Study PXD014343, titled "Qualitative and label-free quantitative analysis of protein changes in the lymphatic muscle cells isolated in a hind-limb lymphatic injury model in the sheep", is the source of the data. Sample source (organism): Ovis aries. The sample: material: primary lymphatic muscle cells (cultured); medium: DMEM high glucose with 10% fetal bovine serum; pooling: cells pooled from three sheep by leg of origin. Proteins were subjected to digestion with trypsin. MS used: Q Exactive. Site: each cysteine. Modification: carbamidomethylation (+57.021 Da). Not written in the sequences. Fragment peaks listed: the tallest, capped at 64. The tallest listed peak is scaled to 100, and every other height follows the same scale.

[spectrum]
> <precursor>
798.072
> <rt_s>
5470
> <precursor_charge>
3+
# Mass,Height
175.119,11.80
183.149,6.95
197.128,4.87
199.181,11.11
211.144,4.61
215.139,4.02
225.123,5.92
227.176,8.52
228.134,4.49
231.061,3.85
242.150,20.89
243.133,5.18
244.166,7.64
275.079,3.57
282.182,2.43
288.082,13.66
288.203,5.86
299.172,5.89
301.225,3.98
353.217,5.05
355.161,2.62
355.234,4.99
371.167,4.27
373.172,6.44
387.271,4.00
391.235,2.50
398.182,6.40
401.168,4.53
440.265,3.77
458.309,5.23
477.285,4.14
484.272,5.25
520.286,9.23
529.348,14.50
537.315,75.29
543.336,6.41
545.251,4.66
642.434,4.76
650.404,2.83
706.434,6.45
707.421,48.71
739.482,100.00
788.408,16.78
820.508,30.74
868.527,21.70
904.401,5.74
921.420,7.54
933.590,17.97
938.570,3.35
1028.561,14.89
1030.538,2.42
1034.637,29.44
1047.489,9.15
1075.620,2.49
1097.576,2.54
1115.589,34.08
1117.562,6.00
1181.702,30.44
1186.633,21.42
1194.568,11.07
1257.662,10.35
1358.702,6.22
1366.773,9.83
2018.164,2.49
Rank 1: LQLEYCNLTAASCEPLAAVLR - high, 99%
Chemical formula: C103H170N28O33S2 | Intensity explained: 45% | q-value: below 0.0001 | Precursor neutral mass: 2391.194 Da | Order not shown by the fragments: L1-Q2, Y5-N7
Assigned peaks:
739.482	y7
1115.589	y10
868.527	y8
1186.633	y11
242.150	b2
1028.561	y9
529.348	y5
175.119	y1
1257.662	y12
921.420	b7
183.149	PL-CO internal
1358.702	y13
225.123	b2-NH3
288.203	y2
484.272	b4
458.309	y4
243.133	LE internal
353.217	PLAA internal
355.234	b3
197.128	LT-H2O internal
642.434	y6
211.144	PL internal
228.134	NL internal
215.139	LT internal
387.271	y3
275.079	CN internal
1097.576	y10-H2O
282.182	PLA internal
Likely also present: LLGQFTLIGIPPAPR (2+, m/z 796.98): b2 227.176, y4 440.265, y5 537.315, y6 650.404, y7 707.421, y8 820.508, y9 933.590, y10 1034.637, y11 1181.702